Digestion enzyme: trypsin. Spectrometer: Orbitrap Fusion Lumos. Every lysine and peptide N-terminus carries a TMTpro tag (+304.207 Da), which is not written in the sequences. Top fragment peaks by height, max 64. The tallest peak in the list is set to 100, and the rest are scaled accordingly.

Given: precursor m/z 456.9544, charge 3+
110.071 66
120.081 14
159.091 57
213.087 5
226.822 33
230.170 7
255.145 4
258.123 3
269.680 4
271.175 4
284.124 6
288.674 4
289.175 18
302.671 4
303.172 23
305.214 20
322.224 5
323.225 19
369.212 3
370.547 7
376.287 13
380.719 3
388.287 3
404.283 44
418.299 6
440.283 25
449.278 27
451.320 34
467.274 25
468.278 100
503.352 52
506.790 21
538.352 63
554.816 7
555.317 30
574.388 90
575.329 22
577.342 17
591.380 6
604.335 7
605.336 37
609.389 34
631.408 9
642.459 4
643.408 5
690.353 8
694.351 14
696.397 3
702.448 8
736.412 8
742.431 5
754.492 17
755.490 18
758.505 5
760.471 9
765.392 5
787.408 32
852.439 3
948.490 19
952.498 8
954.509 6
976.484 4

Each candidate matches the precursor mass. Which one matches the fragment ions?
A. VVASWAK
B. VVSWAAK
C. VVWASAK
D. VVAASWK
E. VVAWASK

VVAWASK, choice E.

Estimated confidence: almost certain, 98%
Ion assignments:
y(1)	451.320
y(2)	538.352
y(2) 2+	269.680
y(3)	609.389
b(1)	404.283
b(2)	503.352
b(3)	574.388
b(4)	760.471
y(3)-H2O	591.380
a(1)	376.287
imm. W	159.091
cleaved tag	305.214